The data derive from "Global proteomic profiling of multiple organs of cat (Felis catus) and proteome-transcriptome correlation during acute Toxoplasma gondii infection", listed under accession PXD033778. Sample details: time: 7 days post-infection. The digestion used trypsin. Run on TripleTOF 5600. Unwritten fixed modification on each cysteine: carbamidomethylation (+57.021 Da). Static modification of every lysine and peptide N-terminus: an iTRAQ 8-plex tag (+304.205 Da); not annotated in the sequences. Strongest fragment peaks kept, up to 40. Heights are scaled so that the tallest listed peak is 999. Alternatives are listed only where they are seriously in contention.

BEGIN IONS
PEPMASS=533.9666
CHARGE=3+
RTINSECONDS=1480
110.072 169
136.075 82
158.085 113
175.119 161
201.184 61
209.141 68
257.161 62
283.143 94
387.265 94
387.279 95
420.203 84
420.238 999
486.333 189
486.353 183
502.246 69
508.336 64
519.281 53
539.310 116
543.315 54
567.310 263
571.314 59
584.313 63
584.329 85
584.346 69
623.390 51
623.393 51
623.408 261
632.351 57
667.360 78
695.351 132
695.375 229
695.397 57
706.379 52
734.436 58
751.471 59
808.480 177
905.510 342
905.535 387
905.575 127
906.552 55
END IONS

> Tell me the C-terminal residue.
Arginine, written R.

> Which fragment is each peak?
175.12 y1
387.27 y3
486.33 y4
623.39 y5
751.47 y6
808.48 y7
905.54 y8
420.24 b1
567.31 b2
695.38 b3
257.16 y2-NH3
734.44 y6-NH3
539.31 a2
667.36 a3
632.35 int. PGQHVI
110.07 immonium H

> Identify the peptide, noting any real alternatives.
* DFQPGQHVIVR [0.99]